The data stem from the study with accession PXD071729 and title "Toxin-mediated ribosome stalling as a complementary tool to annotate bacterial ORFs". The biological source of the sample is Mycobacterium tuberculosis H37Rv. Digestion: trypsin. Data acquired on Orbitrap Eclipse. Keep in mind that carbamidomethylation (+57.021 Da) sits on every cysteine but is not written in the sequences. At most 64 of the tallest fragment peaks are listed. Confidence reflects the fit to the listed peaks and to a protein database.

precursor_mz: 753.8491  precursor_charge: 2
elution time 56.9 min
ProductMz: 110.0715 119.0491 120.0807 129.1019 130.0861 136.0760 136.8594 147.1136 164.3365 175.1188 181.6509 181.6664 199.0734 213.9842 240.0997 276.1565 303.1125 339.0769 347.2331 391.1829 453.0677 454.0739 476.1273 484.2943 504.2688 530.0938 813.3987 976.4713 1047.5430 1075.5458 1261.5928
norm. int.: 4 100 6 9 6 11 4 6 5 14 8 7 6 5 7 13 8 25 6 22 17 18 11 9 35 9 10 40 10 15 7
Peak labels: immonium H at 110.0715; y1-H2O at 129.1019; y1-NH3 at 130.0861; immonium Y at 136.0760; y1 at 147.1136; b4 at 303.1125; y3 at 347.2331; y4 at 484.2943; y7 at 813.3987; y8 at 976.4713; y9 at 1075.5458; y11 at 1261.5928
Possible sequences:
#1 GGMGEVYEAEHTVK 99%
Calculated monoisotopic mass: 1505.6820 Da
Error: +1.1 ppm
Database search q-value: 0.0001
Source protein: Serine/threonine-protein kinase PknH (pknH, P9WI71)
Location: 25-38
Observed mass: 1505.684 Da